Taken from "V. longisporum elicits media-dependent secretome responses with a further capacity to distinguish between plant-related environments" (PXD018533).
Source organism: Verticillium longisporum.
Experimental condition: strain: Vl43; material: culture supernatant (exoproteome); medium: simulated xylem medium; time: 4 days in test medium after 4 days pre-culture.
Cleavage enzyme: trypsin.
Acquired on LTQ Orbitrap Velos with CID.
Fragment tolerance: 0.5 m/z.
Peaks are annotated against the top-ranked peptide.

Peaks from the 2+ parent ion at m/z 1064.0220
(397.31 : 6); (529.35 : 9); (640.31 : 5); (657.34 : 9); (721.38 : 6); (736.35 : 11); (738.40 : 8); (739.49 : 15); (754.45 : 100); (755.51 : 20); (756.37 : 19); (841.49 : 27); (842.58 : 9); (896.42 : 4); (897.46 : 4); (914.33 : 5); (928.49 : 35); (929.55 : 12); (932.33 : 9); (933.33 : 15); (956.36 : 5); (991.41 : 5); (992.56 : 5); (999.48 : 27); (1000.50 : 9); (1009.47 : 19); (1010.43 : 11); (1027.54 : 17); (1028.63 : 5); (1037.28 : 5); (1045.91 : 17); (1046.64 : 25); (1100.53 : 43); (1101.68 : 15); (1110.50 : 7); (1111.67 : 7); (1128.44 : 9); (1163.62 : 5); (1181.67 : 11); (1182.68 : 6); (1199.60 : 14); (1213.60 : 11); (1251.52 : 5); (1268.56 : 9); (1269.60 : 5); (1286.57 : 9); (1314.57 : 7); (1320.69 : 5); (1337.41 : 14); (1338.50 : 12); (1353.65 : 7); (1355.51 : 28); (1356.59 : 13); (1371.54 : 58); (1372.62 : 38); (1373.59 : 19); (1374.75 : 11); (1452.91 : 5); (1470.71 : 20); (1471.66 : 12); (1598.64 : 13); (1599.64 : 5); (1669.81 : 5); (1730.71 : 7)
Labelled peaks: y_3 at 397.31, b_5 at 529.35, y_5 or b_6 at 657.34, y_6-H2O or y_14++ at 736.35, b_7-H2O at 738.40, b_7-NH3 at 739.49, y_6 at 754.45, y_6 isotope at 755.51, b_7 at 756.37, y_7 at 841.49, y_7 isotope at 842.58, b_9-H2O at 896.42, b_9 at 914.33, y_8 at 928.49, y_8 isotope at 929.55, y_18++ at 956.36, y_9 at 999.48, y_9 isotope at 1000.50, b_10-H2O at 1009.47, b_10-H2O isotope at 1010.43, b_10 at 1027.54, b_10 isotope at 1028.63, y_10 at 1100.53, y_10 isotope at 1101.68, b_11-H2O at 1110.50, b_11 at 1128.44, b_12-H2O at 1181.67, b_12 at 1199.60, y_11 at 1213.60, b_13-H2O at 1268.56, b_13 at 1286.57, y_12 at 1314.57, y_13-H2O at 1353.65, y_13 at 1371.54, y_13 isotope at 1372.62, y_14 or b_15 at 1470.71, y_16 at 1669.81, b_17 at 1730.71
Top candidate: SQNQAQVGTLTASSPPYSYK
P(correct): 99%
Modifications: none | Molecular formula: C92H143N25O33 | Monoisotopic mass: 2126.0280 Da | Error: +0.7 ppm | Observed mass: 2126.029 Da | Residues whose order the peaks leave open: S1-Q2, N3-Q4, Q6-V7, P15-Y17, S18-K20